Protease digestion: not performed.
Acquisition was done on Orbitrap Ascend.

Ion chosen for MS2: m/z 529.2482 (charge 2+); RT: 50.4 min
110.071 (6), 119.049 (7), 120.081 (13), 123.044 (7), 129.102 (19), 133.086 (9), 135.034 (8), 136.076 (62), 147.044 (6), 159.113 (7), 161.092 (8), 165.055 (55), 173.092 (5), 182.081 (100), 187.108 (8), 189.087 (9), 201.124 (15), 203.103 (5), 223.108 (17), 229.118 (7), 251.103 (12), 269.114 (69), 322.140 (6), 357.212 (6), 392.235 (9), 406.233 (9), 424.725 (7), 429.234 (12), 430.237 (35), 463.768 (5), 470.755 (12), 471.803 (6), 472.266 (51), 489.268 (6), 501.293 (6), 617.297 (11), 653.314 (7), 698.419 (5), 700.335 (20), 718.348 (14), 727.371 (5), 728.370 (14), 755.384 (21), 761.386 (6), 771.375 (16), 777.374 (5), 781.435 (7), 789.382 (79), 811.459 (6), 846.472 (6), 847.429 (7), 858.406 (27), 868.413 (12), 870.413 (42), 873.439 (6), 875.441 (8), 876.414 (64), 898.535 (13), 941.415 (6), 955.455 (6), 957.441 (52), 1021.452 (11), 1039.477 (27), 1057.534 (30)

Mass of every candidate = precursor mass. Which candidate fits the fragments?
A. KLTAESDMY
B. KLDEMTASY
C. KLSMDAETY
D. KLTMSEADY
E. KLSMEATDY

Candidate B. Totals of matched b and y ions: 2 for A, 7 for B, 2 for C, 3 for D and 3 for E.

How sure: 0.99
Assignments: 136.076 = imm. Y, 173.092 = int TA, 182.081 = y1, 201.124 = int LD-CO, 229.118 = int LD, 251.103 = y2-H2O, 269.114 = y2, 322.140 = y3-H2O, 357.212 = b3, 617.297 = b5, 700.335 = b6-H2O, 718.348 = b6, 761.386 = a7, 771.375 = b7-H2O, 789.382 = b7, 858.406 = b8-H2O, 876.414 = b8